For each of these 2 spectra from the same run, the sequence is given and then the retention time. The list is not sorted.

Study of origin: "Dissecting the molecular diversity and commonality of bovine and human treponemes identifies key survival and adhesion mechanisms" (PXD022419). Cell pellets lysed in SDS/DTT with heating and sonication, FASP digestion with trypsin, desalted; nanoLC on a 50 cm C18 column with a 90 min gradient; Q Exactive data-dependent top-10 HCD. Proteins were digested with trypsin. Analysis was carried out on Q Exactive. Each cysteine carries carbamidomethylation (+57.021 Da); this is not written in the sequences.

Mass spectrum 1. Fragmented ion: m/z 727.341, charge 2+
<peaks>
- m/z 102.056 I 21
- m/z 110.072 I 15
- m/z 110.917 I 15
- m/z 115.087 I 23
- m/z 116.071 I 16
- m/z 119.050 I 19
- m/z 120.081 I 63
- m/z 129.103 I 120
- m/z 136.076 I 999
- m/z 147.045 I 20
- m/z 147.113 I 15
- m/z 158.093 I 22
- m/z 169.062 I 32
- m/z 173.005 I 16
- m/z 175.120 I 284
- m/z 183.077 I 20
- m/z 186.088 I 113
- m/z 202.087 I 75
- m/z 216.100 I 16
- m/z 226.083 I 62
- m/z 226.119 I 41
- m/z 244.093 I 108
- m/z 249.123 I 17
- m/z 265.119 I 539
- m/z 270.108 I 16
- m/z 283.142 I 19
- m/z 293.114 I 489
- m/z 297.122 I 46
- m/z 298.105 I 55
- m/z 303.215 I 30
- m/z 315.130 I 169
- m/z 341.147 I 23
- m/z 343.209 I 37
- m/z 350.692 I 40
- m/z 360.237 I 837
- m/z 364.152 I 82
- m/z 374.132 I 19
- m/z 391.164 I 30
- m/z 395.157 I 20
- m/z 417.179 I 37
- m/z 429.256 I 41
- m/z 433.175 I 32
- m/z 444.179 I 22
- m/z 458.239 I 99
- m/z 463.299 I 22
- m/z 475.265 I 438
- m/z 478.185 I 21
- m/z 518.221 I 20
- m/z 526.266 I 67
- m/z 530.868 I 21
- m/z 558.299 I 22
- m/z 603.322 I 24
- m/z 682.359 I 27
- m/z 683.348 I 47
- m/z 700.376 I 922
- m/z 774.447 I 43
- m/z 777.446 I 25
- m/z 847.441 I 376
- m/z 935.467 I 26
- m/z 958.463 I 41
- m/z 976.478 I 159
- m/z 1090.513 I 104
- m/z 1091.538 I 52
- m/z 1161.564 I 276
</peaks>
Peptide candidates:
1) YEANEFPQN[+0.9840]GKR - 0.99
Annotation: y1 175.120, y2 303.215, y3 360.237, y4 475.265, y5 603.322, y6 700.376, y6++ 350.692, y7 847.441, y10 1161.564, b2 293.114, b3 364.152, y1-NH3 158.093, y3-NH3 343.209, y4-NH3 458.239, y6-NH3 683.348, a2 265.119, internal-AN 186.088, internal-NE-CO 216.100, internal-NE-H2O 226.083, internal-PQ 226.119, internal-NE 244.093, internal-EAN-H2O 297.122, internal-EAN 315.130, internal-PQN[+0.9840] 341.147, internal-NEF 391.164, internal-PQN[+0.9840]GK 526.266, immonium E 102.056, immonium F 120.081, immonium Y 136.076
Retention time: 26.6 min

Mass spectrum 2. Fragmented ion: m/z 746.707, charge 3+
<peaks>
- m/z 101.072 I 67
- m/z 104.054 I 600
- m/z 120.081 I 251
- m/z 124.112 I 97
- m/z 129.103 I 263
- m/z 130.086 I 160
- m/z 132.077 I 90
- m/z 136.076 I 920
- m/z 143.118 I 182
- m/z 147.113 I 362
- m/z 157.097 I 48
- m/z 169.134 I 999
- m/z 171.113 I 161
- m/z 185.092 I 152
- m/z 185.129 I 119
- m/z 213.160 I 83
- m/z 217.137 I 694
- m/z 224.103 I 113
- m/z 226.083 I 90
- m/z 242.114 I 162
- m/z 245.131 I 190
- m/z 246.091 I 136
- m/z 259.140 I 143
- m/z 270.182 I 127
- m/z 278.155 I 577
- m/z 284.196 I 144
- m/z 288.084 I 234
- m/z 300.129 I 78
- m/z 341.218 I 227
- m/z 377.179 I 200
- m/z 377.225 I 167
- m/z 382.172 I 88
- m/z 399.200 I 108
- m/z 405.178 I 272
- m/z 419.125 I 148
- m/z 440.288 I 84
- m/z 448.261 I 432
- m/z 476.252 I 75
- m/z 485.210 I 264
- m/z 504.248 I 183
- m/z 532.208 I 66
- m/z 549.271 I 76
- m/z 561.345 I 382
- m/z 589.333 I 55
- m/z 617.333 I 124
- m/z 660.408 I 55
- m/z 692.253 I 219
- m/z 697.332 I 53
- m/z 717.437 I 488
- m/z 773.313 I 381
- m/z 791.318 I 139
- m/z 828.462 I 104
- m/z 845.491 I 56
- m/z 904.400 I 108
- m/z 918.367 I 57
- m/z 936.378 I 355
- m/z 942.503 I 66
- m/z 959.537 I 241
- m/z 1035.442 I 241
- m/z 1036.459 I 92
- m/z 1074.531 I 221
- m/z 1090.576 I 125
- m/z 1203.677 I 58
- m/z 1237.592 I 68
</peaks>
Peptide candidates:
1) LMN[+0.9840]GDPSGYVLMNQGVIAVMK - 0.95
Annotation: y1 147.113, y2 278.155, y3 377.225, y4 448.261, y5 561.345, y6 660.408, y7 717.437, y8 845.491, y9 959.537, y10 1090.576, y11 1203.677, b2 245.131, b5 532.208, b8 773.313, b9 936.378, b10 1035.442, y1-H2O 129.103, y1-NH3 130.086, y8-NH3 828.462, y9-NH3 942.503, b9-H2O 918.367, a2 217.137, internal-AV-CO 143.118, internal-GV 157.097, internal-AV 171.113, internal-PS 185.092, internal-IA 185.129, internal-VL 213.160, internal-PSG-H2O 224.103, internal-PSG 242.114, internal-MN 246.091, internal-GVI 270.182, internal-VIA 284.196, internal-N[+0.9840]GD 288.084, internal-NQG 300.129, internal-GVIA 341.218, internal-NQGV 399.200, internal-PSGY 405.178, internal-MN[+0.9840]GD 419.125, internal-PSGYV 504.248, internal-PSGYVL 617.333, immonium Q 101.072, immonium M 104.054, immonium Y 136.076
Retention time: 72.1 min